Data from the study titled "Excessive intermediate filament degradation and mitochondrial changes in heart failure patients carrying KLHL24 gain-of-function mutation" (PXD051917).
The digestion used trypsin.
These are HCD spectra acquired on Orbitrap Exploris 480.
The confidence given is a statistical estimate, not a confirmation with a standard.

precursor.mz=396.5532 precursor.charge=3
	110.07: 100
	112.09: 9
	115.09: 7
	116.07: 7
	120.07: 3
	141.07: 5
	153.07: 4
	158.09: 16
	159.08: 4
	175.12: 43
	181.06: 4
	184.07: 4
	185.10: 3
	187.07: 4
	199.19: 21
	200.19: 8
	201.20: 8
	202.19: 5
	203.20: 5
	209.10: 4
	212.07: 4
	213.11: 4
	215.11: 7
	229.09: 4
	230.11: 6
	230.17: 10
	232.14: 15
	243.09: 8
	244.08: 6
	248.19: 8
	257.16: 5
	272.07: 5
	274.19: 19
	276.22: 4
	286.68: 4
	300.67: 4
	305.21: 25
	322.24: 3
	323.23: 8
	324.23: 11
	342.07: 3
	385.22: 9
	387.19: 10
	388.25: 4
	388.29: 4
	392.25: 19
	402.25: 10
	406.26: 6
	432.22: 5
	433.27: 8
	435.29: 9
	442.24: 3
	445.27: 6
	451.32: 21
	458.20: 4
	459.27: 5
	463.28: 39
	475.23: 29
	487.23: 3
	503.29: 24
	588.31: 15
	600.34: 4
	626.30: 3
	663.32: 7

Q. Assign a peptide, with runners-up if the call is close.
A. (+304.21)-SAHLGGEGR (confidence 99%)

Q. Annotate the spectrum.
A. y1 175.12; y2 232.14; y5 475.23; y6 588.31; b1 392.25; b2 463.28; b3 600.34; b3++ 300.67; y1-NH3 158.09; y2-NH3 215.11; y5-NH3 458.20; b2-H2O 445.27; a2 435.29; int. GE-CO 159.08; int. GE 187.07; int. AH 209.10; imm H 110.07; imm R-NH3 112.09; tag ion 305.21